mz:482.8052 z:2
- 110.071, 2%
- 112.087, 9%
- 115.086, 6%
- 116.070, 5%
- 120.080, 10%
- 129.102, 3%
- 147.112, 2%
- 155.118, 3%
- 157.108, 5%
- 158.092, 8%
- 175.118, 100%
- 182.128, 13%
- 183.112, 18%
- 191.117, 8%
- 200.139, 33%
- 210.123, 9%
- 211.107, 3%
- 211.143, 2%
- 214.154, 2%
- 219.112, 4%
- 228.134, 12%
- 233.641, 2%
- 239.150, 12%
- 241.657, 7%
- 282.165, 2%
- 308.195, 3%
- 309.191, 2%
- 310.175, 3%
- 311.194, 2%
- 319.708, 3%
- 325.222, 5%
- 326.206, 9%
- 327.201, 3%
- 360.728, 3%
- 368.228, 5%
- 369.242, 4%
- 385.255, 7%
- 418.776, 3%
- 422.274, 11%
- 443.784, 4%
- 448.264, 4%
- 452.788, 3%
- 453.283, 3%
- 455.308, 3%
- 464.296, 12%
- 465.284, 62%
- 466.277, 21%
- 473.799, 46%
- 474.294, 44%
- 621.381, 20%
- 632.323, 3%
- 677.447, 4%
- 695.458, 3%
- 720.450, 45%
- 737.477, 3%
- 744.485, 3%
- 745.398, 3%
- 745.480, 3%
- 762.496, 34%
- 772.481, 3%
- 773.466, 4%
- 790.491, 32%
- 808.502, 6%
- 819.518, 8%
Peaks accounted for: imm(R-NH3) = 112.09; y1-H2O = 157.11; y1-NH3 = 158.09; y1 = 175.12; a2 = 200.14; b2-H2O = 210.12; b2-NH3 = 211.11; int(PL) = 211.14; b2 = 228.13; b4-NH3++ = 233.64; y4++ = 241.66; b5-NH3++ = 282.17; int(PPL) = 308.20; b3-H2O = 309.19; b3-NH3 = 310.18; y5-NH3++ = 311.19; y5++ = 319.71; b3 = 327.20; y6-NH3++ = 360.73; y3-NH3 = 368.23; y6++ = 369.24; y3 = 385.26; y7++ = 418.78; y4-H2O = 464.30; y4-NH3 = 465.28; b4-NH3 = 466.28; precursor-H2O++ = 473.80; precursor-NH3++ = 474.29; y5-NH3 = 621.38; y6-NH3 = 720.45; y6 = 737.48; a7 = 762.50; b7-H2O = 772.48; b7-NH3 = 773.47; b7 = 790.49; y7-NH3 = 819.52
Peptide: QVVRPPLR
Reliability: almost certain, 99%
Mods: none
Elemental formula: C43H77N15O10
Theoretical neutral mass: 963.5978 Da
Intensity explained: 79%
Bond coverage: 6 of 7
Precursor neutral mass: 963.596 Da
Cleavage: one end was not made by the enzyme
Order taken from the database: P6-L7

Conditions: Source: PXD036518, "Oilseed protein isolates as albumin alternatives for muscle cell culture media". The proteins had been digested by trypsin. How were the spectra acquired? On Orbitrap Exploris 480, using HCD.